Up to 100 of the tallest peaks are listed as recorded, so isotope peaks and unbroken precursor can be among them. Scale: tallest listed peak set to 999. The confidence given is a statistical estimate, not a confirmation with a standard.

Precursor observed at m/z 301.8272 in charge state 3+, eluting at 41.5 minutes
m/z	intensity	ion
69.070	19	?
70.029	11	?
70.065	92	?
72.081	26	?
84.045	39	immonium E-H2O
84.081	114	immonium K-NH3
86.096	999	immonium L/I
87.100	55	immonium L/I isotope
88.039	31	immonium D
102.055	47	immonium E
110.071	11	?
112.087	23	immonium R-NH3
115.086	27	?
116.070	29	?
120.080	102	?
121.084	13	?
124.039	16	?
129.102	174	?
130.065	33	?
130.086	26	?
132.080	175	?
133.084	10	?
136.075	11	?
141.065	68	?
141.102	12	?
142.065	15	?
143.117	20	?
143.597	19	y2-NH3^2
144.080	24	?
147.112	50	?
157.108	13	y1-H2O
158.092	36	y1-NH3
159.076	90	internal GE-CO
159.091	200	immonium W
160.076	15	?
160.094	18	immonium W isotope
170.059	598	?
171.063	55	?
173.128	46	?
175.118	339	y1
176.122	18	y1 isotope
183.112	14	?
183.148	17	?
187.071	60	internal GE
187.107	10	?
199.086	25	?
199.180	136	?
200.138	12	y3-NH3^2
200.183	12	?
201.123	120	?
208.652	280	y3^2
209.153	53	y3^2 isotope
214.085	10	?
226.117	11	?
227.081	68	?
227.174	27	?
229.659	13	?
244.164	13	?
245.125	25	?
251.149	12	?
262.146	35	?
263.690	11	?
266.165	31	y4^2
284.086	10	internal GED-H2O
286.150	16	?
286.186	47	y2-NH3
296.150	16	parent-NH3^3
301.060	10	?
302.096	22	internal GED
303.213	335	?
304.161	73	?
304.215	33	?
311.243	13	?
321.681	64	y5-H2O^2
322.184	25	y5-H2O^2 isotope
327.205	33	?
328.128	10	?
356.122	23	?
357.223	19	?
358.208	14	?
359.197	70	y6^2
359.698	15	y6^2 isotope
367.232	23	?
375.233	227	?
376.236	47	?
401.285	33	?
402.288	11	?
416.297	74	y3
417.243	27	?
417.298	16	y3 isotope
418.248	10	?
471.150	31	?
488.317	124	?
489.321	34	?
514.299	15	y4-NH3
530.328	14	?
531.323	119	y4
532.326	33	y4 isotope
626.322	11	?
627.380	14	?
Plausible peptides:
1. WGEDLKR (confidence 0.99)
Mods: none | Precursor error: -1.4 ppm | Bond coverage: 4 of 6 | Protein match: asparagine--tRNA ligase (MEDL_65889, A0A8S3VAZ9) | Organism: Mytilus edulis | Observed mass: 902.460 Da

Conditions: Organism: Mytilus edulis. Conditions of this sample: material: digestive gland mitochondria; extract: phosphoprotein enrichment; treatment: normoxic control. Digested with trypsin. The experiment used Q Exactive as its mass spectrometer.